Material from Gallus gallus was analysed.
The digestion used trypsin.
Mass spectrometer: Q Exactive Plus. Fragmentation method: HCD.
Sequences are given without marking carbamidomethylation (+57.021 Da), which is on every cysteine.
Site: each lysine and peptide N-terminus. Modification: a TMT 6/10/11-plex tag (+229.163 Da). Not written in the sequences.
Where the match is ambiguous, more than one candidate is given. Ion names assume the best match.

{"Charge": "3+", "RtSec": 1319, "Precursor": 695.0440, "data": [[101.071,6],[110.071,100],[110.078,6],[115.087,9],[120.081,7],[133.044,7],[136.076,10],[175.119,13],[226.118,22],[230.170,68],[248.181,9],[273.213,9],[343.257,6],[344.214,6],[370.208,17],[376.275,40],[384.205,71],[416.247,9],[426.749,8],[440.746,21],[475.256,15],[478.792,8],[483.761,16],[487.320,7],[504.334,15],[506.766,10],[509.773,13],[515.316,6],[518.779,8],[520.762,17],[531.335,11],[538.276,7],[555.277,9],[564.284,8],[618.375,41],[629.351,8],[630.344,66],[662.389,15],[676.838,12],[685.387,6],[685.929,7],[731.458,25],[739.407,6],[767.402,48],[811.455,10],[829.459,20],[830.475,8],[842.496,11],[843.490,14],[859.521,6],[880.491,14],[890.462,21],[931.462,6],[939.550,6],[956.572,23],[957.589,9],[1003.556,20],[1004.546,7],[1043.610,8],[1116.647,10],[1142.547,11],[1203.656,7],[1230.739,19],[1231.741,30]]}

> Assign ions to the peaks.
ion	m/z
y1 +K	376.275
y2 +Q	504.334
y3 +N	618.375
y4 +I	731.458
y5 +Q	859.521
y6 +P	956.572
y6++	478.792
y7 +S	1043.610
b1 +W	416.247
b2 +V	515.316
b3 +D	630.344
b4 +H	767.402
b4++	384.205
b5 +L	880.491
b5++	440.746
b6++ +C	520.762
b7++ +S	564.284
b9++ +PQ	676.838
y5-NH3	842.496
y6-NH3	939.550
b7-H2O++	555.277
a2	487.320
a4	739.407
int PQ	226.118
imm Q	101.071
imm H	110.071
imm C(cam)	133.044
whole tag	230.170

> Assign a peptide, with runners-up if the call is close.
1. WVDHLCSPQINQK | 0.99

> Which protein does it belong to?
WD repeat-containing protein 11 (WDR11, A0A8V0X592), residues 1101 to 1113.